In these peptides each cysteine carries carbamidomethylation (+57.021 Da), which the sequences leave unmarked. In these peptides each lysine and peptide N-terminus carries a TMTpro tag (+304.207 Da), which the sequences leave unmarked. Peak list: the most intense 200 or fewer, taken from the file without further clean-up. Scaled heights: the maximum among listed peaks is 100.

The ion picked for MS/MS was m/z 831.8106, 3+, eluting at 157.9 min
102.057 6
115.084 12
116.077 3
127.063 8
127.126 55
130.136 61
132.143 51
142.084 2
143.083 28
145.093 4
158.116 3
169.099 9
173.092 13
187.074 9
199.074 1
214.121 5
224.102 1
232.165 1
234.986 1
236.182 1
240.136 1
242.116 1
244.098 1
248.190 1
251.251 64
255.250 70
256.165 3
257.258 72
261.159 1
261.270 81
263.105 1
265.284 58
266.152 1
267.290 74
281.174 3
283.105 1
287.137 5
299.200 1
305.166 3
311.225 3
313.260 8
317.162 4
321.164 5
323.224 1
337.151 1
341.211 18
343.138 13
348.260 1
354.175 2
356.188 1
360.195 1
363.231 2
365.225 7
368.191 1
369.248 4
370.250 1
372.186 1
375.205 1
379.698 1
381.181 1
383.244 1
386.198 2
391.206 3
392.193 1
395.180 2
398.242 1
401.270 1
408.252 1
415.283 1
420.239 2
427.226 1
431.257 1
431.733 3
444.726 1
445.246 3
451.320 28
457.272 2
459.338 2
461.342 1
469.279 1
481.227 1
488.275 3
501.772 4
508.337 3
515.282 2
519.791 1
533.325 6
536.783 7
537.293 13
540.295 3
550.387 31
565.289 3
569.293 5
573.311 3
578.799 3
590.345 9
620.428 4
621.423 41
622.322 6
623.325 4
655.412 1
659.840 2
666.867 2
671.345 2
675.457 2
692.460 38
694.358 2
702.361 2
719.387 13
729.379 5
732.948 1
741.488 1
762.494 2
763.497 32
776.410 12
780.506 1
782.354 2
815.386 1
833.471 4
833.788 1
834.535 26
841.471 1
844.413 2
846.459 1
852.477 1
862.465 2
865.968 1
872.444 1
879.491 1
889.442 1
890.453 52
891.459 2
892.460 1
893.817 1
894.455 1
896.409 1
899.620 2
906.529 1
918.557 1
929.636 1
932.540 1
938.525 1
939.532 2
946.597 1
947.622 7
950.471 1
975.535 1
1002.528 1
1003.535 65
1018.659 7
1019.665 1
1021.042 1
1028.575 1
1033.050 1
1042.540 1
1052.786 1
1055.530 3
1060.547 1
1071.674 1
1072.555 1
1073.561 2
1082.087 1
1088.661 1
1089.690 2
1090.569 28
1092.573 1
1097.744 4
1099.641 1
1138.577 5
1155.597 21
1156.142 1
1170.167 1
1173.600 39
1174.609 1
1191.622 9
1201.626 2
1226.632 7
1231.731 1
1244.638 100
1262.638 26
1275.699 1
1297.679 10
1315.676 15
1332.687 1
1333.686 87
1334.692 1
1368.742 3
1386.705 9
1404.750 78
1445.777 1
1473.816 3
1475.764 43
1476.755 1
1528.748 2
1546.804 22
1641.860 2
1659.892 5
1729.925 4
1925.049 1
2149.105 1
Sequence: DIGEGNLSTAAAAALAAAAVK (almost certain)
Theoretical neutral mass: 2492.4095 Da
Precursor error: +0.2 ppm
Intensity explained: 53%
Bonds covered: 20 of 20
Ions assigned: b10-H2O+ at 1244.638 | b11+ at 1333.686 | b7+ at 1003.535 | reporter at 130.136 | reporter at 127.126 | b6+ at 890.453 | reporter at 132.143 | b13+ at 1475.764 | y3+ at 621.423 | b9-H2O+ at 1173.600 | y4+ at 692.460 | y5+ at 763.497 | y2+ at 550.387 | int. AA at 143.083 | y1+ at 451.320 | b8+ at 1090.569 | b10+ at 1262.638 | y6+ at 834.535 | b14+ at 1546.804 | b11-H2O+ at 1315.676 | int. TA at 173.092 | b4+ at 719.387 | b5+ at 776.410 | b12-H2O+ at 1386.705 | b9+ at 1191.622 | b3+ at 590.345 | y8+ at 1018.659 | y7+ at 947.622 | b2+ at 533.325 | b15+ at 1659.892 | int. AAL at 256.165 | y9+ at 1089.690 | b15-H2O+ at 1641.860 | b6+ isotope at 891.459 | b1+ at 420.239 | b6-H2O+ at 872.444 | b13+ isotope at 1476.755 | y8+ isotope at 1019.665 | y20-H2O++ at 1028.575 | b6+ 2nd isotope at 892.460 | a7+ at 975.535 | b8-H2O+ at 1072.555 | b9-H2O+ isotope at 1174.609 | int. GNLS at 372.186 | b11+ isotope at 1334.692

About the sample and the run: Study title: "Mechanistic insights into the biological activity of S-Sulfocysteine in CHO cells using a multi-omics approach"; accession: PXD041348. Sample organism: Cricetulus griseus. Protease for the digest: trypsin. The mass spectrometer was timsTOF Pro.